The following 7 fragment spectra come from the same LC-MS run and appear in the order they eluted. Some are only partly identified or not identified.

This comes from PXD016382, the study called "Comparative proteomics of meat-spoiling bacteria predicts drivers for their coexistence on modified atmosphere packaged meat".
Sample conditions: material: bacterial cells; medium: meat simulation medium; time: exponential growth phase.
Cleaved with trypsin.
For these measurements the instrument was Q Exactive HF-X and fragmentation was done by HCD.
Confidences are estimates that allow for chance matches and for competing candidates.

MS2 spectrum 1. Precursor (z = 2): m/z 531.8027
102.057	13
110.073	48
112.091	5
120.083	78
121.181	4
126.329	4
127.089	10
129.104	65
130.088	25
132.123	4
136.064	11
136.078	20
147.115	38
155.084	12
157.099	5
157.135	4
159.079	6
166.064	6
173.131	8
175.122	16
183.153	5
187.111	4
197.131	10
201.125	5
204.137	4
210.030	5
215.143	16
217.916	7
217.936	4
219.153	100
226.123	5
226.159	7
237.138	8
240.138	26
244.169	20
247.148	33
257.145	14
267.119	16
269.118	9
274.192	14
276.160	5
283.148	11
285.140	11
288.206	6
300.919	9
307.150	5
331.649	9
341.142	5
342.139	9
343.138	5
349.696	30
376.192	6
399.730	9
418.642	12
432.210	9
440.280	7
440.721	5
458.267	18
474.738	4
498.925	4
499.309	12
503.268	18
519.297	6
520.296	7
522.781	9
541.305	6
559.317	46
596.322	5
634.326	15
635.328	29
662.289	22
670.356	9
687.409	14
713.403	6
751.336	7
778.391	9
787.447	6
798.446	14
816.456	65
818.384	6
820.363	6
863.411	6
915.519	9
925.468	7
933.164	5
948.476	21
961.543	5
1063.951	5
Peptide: FVEKPSVEK
Chance of being right: 99%
Peak assignments: y1 at 147.12 | y2 at 276.16 | y5 at 559.32 | y6 at 687.41 | y7 at 816.46 | y8 at 915.52 | y8++ at 458.27 | b2 at 247.15 | b3 at 376.19 | b7 at 787.45 | y1-H2O at 129.10 | y1-NH3 at 130.09 | y5-H2O at 541.31 | y7-H2O at 798.45 | y7-H2O++ at 399.73 | a2 at 219.15 | immonium E at 102.06 | immonium F at 120.08

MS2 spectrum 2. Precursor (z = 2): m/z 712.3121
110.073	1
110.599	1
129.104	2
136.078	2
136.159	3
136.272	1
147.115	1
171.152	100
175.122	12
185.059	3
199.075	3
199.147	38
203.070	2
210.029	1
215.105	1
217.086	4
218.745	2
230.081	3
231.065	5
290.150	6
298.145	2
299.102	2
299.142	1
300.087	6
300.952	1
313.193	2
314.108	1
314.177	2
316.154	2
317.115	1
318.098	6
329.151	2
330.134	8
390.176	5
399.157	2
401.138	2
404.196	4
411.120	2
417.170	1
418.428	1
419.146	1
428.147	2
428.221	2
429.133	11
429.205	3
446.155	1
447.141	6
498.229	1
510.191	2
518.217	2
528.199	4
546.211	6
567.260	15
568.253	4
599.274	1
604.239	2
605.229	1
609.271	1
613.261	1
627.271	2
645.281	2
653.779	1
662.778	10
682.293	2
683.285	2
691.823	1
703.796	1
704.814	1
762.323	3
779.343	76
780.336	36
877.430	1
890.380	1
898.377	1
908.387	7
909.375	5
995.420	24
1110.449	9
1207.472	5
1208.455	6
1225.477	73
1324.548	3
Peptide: VVN(deam)DSEPDYNDR
Chance of being right: 99%
Peak assignments: y1 at 175.12 | y2 at 290.15 | y3 at 404.20 | y4 at 567.26 | y5 at 682.29 | y6 at 779.34 | y6++ at 390.18 | y7 at 908.39 | y8 at 995.42 | y9 at 1110.45 | y10 at 1225.48 | y11 at 1324.55 | y11++ at 662.78 | b2 at 199.15 | b3 at 314.18 | b4 at 429.21 | b6 at 645.28 | y6-NH3 at 762.32 | y7-H2O at 890.38 | y10-H2O at 1207.47 | y10-NH3 at 1208.46 | y10-H2O++ at 604.24 | b5-H2O at 498.23 | b6-H2O at 627.27 | a2 at 171.15 | prec-NH3++ at 703.80 | int(DS-H2O) at 185.06 | int(SE-H2O) at 199.08 | int(DS) at 203.07 | int(VN(deam)) at 215.11 | int(SE) at 217.09 | int(ND) at 230.08 | int(N(deam)D) at 231.07 | int(N(deam)DS-H2O) at 300.09 | int(N(deam)DS) at 318.10 | int(VN(deam)D) at 330.13 | int(VN(deam)DS) at 417.17 | int(N(deam)DSE) at 447.14 | int(PDYND) at 605.23 | immonium Y at 136.08

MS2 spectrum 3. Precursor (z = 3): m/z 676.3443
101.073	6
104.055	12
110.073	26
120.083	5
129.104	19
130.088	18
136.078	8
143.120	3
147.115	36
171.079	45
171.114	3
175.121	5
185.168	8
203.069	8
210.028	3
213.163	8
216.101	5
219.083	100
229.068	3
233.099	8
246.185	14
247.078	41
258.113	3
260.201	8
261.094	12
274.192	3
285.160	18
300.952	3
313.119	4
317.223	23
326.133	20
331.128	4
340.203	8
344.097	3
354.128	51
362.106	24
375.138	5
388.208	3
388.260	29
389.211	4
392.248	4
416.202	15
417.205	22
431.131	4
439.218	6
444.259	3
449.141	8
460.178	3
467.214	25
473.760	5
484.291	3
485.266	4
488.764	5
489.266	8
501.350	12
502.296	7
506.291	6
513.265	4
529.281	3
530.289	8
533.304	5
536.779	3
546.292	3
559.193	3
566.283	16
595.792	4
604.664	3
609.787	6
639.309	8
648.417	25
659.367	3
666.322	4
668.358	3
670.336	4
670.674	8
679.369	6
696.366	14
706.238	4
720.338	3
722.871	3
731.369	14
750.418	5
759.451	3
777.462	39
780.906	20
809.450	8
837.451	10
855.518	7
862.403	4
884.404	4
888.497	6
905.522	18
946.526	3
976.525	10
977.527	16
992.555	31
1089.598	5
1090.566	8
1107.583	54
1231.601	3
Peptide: (fo)-MGHIVLAGC(cam)NHIYSEGLK
Chance of being right: 80%
Peak assignments: y1 at 147.12 | y2 at 260.20 | y3 at 317.22 | y5 at 533.30 | y6 at 696.37 | y7 at 809.45 | y8++ at 473.76 | y11++ at 639.31 | y13++ at 731.37 | y14++ at 780.91 | y15++ at 837.45 | b3 at 354.13 | b4 at 467.21 | b5 at 566.28 | b6 at 679.37 | b11++ at 609.79 | y1-H2O at 129.10 | y1-NH3 at 130.09 | a3 at 326.13 | a4 at 439.22 | prec-H2O+++ at 670.34 | immonium M at 104.06 | immonium H at 110.07 | immonium Y at 136.08 | prec-H2O+++ isotope at 670.67

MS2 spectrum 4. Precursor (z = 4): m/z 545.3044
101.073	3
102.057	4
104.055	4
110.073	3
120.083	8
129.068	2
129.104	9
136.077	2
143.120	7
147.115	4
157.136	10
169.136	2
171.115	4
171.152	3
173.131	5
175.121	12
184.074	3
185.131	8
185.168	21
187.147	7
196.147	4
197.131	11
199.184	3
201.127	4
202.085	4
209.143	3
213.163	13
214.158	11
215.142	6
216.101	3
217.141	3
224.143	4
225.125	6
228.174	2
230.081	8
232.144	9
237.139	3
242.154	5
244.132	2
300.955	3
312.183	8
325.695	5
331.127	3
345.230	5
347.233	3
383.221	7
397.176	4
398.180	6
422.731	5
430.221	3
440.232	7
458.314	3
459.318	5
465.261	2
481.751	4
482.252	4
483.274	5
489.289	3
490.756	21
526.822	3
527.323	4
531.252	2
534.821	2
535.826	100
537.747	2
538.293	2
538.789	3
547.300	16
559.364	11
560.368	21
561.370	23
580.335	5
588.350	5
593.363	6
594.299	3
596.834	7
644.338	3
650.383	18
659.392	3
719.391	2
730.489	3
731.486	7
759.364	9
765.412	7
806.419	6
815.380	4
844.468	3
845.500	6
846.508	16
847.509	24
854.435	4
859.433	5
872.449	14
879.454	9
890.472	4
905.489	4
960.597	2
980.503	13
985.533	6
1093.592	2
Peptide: LDKDTEGLLVITNDGPLAHR picked at isotope +1
Chance of being right: 99%
Peak assignments: y1 at 175.12 | y2 at 312.18 | y3 at 383.22 | y5 at 593.36 | y6 at 650.38 | y6++ at 325.70 | y7 at 765.41 | y8 at 879.45 | y8++ at 440.23 | y9 at 980.50 | y9++ at 490.76 | y10 at 1093.59 | y10++ at 547.30 | y11++ at 596.83 | b7 at 759.36 | b8 at 872.45 | b9 at 985.53 | y9-H2O++ at 481.75 | y10-H2O++ at 538.29 | y10-NH3++ at 538.79 | y16-H2O++ at 844.47 | b8-H2O at 854.44 | a2 at 201.13 | int(TND) at 331.13 | immonium E at 102.06 | immonium H at 110.07 | y9-H2O++ isotope at 482.25

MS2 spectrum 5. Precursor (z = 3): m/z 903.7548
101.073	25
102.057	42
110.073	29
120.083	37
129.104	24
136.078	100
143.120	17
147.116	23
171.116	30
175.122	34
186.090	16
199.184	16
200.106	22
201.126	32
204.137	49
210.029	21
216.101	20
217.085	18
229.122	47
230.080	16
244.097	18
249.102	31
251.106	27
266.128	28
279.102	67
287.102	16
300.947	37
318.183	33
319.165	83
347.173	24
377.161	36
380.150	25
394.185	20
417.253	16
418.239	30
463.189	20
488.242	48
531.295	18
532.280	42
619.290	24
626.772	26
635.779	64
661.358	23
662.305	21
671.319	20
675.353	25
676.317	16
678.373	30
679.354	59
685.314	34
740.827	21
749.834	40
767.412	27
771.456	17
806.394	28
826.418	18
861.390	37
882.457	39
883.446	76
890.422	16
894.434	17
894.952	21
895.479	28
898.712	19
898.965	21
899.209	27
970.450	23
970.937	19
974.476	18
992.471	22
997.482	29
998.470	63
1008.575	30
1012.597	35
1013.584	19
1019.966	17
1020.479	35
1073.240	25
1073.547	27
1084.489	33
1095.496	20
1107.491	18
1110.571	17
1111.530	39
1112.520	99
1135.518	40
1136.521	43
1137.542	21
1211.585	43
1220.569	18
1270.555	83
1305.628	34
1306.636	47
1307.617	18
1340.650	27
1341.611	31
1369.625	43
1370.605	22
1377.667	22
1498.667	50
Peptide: YDTTQGRFDGEVEVNDGFFNVN(deam)GK
Chance of being right: 90%
Also possible: YDTTQGRFDGEVEVNDGFFN(deam)VNGK, probability 5%
Peak assignments, assuming the first: y1 at 147.12 | y2 at 204.14 | y3 at 319.17 | y4 at 418.24 | y5 at 532.28 | y6 at 679.35 | y7 at 826.42 | y8 at 883.45 | y9 at 998.47 | y10 at 1112.52 | y11 at 1211.59 | b2 at 279.10 | b3 at 380.15 | b9 at 1084.49 | b11 at 1270.56 | b11++ at 635.78 | b12 at 1369.63 | b12++ at 685.31 | b13 at 1498.67 | b13++ at 749.83 | y1-H2O at 129.10 | y10-NH3 at 1095.50 | y12-NH3++ at 662.31 | b4-H2O at 463.19 | b11-H2O++ at 626.77 | b12-H2O++ at 676.32 | b13-H2O++ at 740.83 | a2 at 251.11 | int(NDG) at 287.10 | immonium Q at 101.07 | immonium E at 102.06 | immonium F at 120.08 | immonium Y at 136.08

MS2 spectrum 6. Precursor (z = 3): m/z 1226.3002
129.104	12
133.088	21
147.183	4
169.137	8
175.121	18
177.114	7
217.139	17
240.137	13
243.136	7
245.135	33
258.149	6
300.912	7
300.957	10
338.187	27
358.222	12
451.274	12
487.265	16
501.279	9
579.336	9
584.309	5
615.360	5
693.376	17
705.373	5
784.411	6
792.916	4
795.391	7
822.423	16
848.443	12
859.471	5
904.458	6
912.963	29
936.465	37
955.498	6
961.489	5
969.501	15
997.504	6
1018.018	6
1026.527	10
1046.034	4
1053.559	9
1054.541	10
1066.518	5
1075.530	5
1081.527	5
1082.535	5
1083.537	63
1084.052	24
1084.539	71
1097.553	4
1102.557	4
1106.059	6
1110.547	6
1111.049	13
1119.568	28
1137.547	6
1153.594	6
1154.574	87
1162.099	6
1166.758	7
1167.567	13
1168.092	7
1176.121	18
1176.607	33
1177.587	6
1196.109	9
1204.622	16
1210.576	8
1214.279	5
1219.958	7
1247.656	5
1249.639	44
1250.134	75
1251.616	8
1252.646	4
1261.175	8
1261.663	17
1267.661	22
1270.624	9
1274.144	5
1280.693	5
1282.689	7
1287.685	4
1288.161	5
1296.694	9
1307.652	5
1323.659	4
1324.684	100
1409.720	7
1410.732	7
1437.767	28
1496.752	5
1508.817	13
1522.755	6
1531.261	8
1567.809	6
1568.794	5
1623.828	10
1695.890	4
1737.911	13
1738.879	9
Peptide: LMIEKPFGHNLESAQELNDALGLAFNENQIYR picked at isotope +2
Chance of being right: 99%
Peak assignments: y1 at 175.12 | y2 at 338.19 | y3 at 451.27 | y4 at 579.34 | y5 at 693.38 | y6 at 822.42 | y7 at 936.47 | y8 at 1083.54 | y9 at 1154.57 | y10 at 1267.66 | y11 at 1324.68 | y12 at 1437.77 | y13 at 1508.82 | y14 at 1623.83 | y18++ at 1054.54 | b2 at 245.14 | b3 at 358.22 | b4 at 487.27 | b5 at 615.36 | b9 at 1053.56 | b10++ at 584.31 | b11 at 1280.69 | b12++ at 705.37 | b14 at 1567.81 | b14++ at 784.41 | b15 at 1695.89 | b15++ at 848.44 | b16++ at 912.96 | b17++ at 969.50 | b18++ at 1026.53 | b19++ at 1084.05 | b20++ at 1119.57 | b22++ at 1204.62 | y8-NH3 at 1066.52 | y9-NH3 at 1137.55 | y10-H2O at 1249.64 | y11-NH3 at 1307.65 | y18-NH3++ at 1046.03 | b16-NH3++ at 904.46 | b18-NH3++ at 1018.02 | b19-NH3++ at 1075.53 | b20-H2O++ at 1110.55 | b20-NH3++ at 1111.05 | b22-NH3++ at 1196.11 | b23-NH3++ at 1252.65 | b24-H2O++ at 1287.69 | b24-NH3++ at 1288.16 | a2 at 217.14 | prec-NH3+++ at 1219.96 | int(EK-H2O) at 240.14 | int(IE) at 243.14 | int(EK) at 258.15 | y8 isotope at 1084.54

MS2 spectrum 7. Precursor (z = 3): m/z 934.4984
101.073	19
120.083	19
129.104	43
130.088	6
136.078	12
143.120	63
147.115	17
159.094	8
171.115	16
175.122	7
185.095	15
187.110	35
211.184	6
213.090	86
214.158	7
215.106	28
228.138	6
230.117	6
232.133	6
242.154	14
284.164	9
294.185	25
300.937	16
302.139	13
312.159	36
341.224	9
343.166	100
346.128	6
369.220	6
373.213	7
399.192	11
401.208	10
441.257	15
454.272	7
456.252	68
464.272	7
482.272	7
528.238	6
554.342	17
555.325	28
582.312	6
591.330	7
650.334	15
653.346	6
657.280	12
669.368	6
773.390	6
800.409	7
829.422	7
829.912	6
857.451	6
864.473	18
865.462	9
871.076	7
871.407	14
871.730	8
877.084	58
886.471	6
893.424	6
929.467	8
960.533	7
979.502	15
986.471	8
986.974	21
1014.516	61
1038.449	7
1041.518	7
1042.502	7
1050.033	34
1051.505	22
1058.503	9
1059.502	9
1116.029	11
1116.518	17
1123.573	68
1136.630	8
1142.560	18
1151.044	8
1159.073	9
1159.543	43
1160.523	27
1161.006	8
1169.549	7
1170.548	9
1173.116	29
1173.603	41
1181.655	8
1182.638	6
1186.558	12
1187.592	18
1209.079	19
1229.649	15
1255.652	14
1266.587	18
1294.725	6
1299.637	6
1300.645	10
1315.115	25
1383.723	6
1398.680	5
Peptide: DVQLVFAPTTSEEKLYDTLGEFAAR picked at isotope +1
Chance of being right: 90%
Peak assignments: y1 at 175.12 | y4 at 464.27 | y6 at 650.33 | y8 at 864.47 | y9 at 979.50 | y10 at 1142.56 | y11 at 1255.65 | y18++ at 1014.52 | y19++ at 1050.03 | y20++ at 1123.57 | y21++ at 1173.12 | y22++ at 1229.65 | b2 at 215.11 | b3 at 343.17 | b4 at 456.25 | b5 at 555.33 | y7-H2O++ at 373.21 | y19-NH3++ at 1041.52 | a2 at 187.11 | int(VQL) at 341.22 | int(SEE) at 346.13 | int(TLGE) at 401.21 | immonium Q at 101.07 | immonium F at 120.08 | immonium Y at 136.08